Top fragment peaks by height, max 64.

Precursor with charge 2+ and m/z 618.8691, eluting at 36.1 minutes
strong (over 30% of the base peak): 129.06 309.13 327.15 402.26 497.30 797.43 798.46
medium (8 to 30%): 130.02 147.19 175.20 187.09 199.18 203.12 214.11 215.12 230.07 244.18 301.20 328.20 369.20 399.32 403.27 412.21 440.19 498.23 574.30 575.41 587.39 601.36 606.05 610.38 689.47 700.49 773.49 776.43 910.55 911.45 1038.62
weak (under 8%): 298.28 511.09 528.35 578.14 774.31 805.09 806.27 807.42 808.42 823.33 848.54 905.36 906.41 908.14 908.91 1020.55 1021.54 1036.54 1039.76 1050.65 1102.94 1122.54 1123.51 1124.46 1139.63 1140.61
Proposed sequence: PTQIPLSAKPGK
Conf.: 99%
Molecular formula: C56H97N15O16
Bonds covered: 9 of 11
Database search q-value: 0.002
Measured neutral mass: 1235.724 Da
Peptide ends: one end was not made by the enzyme
Peak labels:
147.19  y(1)
301.20  y(3)
587.39  y(6)
700.49  y(7)
797.43  y(8)
399.32  y(8)^2+
910.55  y(9)
1038.62  y(10)
1139.63  y(11)
199.18  b(2)
327.15  b(3)
440.19  b(4)
808.42  b(8)
129.06  y(1)-18
187.09  y(2)-17
1020.55  y(10)-18
1021.54  y(10)-17
1122.54  y(11)-17
309.13  b(3)-18
412.21  a(4) or y(4)-17
798.46  y(8) isotope
911.45  y(9) isotope
1039.76  y(10) isotope
1123.51  y(11)-17 isotope
1140.61  y(11) isotope

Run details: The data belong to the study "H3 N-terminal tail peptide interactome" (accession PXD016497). Species sampled: Xenopus laevis. Recorded for this sample: material: egg extract; extract: biotinylated H3.3 N-terminal tail peptide pull-down, streptavidin beads. Proteolysis: trypsin. Peptides were fragmented with HCD and the spectra were recorded on Orbitrap Fusion. The fragment scans are low resolution (about ±0.5 m/z).